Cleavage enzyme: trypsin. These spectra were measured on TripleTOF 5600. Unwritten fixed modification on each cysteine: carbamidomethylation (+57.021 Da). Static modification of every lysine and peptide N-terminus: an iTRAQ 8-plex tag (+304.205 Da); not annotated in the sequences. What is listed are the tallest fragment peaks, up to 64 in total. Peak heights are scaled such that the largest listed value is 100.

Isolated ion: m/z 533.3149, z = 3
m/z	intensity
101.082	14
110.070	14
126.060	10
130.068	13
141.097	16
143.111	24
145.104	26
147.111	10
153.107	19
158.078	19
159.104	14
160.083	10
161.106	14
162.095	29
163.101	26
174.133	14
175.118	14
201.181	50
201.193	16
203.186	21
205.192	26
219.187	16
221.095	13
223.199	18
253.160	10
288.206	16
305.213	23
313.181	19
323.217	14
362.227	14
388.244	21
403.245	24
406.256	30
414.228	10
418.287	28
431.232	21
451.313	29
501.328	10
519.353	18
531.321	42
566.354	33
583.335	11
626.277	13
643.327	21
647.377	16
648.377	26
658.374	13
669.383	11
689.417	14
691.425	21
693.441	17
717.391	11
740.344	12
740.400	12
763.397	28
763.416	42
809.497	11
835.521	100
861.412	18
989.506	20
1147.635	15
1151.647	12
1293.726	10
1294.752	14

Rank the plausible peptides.
TIEDLRDK, 0.99

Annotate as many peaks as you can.
305.213 (tag ion); 406.256 (b1); 451.313 (y1); 501.328 (b2-H2O); 519.353 (b2); 566.354 (y2); 648.377 (b3); 763.416 (b4); 835.521 (y4); 1147.635 (b7)

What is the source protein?
IF rod domain-containing protein (KRT13, A0ABI7Z399), residues 154 to 161.

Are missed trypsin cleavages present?
Cleavage was missed after R6, for a total of 1.